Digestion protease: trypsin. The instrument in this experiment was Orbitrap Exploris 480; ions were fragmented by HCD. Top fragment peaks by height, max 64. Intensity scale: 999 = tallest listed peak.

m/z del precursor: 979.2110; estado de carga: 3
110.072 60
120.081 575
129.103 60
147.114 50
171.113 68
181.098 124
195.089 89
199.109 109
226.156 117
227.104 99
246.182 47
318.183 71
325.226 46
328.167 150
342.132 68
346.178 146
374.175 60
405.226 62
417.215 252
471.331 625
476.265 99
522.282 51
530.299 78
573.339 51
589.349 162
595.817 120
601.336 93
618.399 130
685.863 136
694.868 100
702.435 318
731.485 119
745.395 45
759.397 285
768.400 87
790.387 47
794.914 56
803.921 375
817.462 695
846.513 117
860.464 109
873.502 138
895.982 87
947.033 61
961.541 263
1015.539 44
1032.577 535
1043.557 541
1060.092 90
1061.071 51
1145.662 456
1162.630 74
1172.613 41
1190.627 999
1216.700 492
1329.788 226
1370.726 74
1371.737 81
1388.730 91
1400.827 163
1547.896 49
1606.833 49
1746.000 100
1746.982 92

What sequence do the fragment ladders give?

The 3+ precursor at m/z 979.2110 corresponds to a neutral mass of 2934.611 Da.

y ions: C-terminus first, starting mass water plus a proton (19.018):
y1 147.114: +128.096 = K
y2 246.182: +99.068 = V
y4 471.331: +225.149 = a mass that would fit K + P
y5 618.399: +147.068 = F
y6 731.485: +113.086 = L/I
y7 846.513: +115.028 = D
y8 961.541: +115.028 = D
y9 1032.577: +71.036 = A
y10 1145.662: +113.085 = L/I
y11 1216.700: +71.038 = A
y12 1329.788: +113.088 = L/I
y13 1400.827: +71.039 = A
y14 1547.896: +147.069 = F
y16 1746.000: +198.104 = a mass that would fit P + T
The gap from the last y ion to the whole peptide (MH+) is 1189.62, which corresponds to a gap, left open

Start at 1.007 (a proton) and follow the b series from the N-terminus:
b2 195.089: +194.082 = a mass that would fit G + H
b4 405.226: +210.137 = a mass that would fit L/I + P
b5 476.265: +71.039 = A
b6 589.349: +113.084 = L/I
b7 702.435: +113.086 = L/I
b8 817.462: +115.027 = D
b10 1043.557: +226.095 = a mass that would fit E + P
b11 1190.627: +147.070 = F
b13 1388.730: +198.103 = a mass that would fit P + T
b15 1606.833: +218.103 = a mass that would fit A + F

Combined: [194.082 Da][210.137 Da]ALLD[226.095 Da]F[198.103 Da]FALALADDLF[225.149 Da]VK. These steps give only the mass of each gap. Mass does not tell L from I, so L stands for either.

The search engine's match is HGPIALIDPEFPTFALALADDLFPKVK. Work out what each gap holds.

194.082 = HG (calculated 194.080)
210.137 = PI (calculated 210.137)
226.095 = PE (calculated 226.095)
198.103 = PT (calculated 198.100)
225.149 = PK (calculated 225.148)
Calculated mass 2934.590 Da; observed 2934.611 Da.

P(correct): 0.99
Peak identities: 1190.627 b11, 817.462 b8, 471.331 y4, 120.081 immonium F, 1043.557 b10, 1032.577 y9, 1216.700 y11, 1145.662 y10, 803.921 b15^2, 702.435 b7, 759.397 b14-H2O^2, 961.541 y8, 417.215 int(PTFA), 1329.788 y12, 1400.827 y13, 589.349 b6, 328.167 int(FPT-H2O), 346.178 int(FPT), 873.502 y16^2, 685.863 b13-H2O^2, 618.399 y5, 181.098 int(PT-H2O), 595.817 b11^2, 731.485 y6, 846.513 y7, 226.156 int(PK), 860.464 b16^2, 199.109 int(PT), 1746.000 y16, 694.868 b13^2, 227.104 int(PE), 476.265 b5, 601.336 int(PTFALA), 1388.730 b13, 1060.092 y19^2, 195.089 b2, 768.400 b14^2, 895.982 b17^2, 1371.737 b13-H2O isotope, 530.299 int(PTFAL), 1370.726 b13-H2O, 1162.630 a11, 171.113 int(PT-CO), 342.132 int(DPE), 405.226 b4, 947.033 y17^2, 110.072 immonium H, 374.175 int(PEF), 129.103 y1-H2O, 794.914 b15-H2O^2, 522.282 b10^2, 573.339 y10^2, 147.114 y1, 1606.833 b15, 1547.896 y14, 246.182 y2, 325.226 int(PKV), 1172.613 b11-H2O